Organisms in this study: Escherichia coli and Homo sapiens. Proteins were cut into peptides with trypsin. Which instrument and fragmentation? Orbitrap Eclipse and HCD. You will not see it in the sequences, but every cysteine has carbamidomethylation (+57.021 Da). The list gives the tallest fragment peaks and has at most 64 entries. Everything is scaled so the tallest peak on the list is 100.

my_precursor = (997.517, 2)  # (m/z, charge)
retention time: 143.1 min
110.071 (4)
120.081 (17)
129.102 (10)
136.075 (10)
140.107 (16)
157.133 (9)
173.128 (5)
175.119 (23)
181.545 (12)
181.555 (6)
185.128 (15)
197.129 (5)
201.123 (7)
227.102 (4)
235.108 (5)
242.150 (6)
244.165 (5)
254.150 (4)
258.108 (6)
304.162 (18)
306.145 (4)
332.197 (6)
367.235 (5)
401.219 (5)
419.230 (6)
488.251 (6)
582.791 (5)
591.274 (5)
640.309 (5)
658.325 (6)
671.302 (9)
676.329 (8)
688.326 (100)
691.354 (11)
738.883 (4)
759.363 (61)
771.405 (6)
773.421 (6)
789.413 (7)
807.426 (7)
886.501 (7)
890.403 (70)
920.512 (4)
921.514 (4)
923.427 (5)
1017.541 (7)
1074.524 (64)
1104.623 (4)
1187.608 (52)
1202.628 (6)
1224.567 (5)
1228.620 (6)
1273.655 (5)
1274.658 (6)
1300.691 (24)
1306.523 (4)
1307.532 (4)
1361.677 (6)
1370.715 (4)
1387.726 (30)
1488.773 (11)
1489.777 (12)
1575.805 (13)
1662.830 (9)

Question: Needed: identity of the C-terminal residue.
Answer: Residue: arginine (R).

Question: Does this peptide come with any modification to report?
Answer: Yes. Mods: propionylation on K10.

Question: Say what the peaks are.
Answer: Imm-F (120.081), a2 (157.133), int SL-CO (173.128), y1 (175.119), b2 (185.128), int SL (201.123), int FS (235.108), y2 (304.162), int AFS (306.145), b3 (332.197), b4-H2O (401.219), b4 (419.230), b5-H2O (488.251), y5 (591.274), y6-NH3 (671.302), b7-H2O (676.329), y6 (688.326), y7 (759.363), b8-H2O (789.413), b8 (807.426), y8 (890.403), b9 (920.512), b9 isotope (921.514), y9 (1074.524), b10 (1104.623), y10 (1187.608), y11 (1300.691), y12 (1387.726), y13 (1488.773), y13 isotope (1489.777), y14 (1575.805), y15 (1662.830)

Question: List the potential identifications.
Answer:
1. IAFSSTSLLK(prop)MAPSAEER (highly likely, 90%)

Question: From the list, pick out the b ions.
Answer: b2, b3, b4, b8, b9 and b10.

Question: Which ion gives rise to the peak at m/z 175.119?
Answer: The peak at m/z 175.119 belongs to y1, i.e. the last residue (R), charge 1+.

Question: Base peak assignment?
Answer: The peak at m/z 688.326 comes from y6, that is, the last 6 residues (PSAEER), charge 1+.

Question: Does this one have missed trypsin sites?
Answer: No.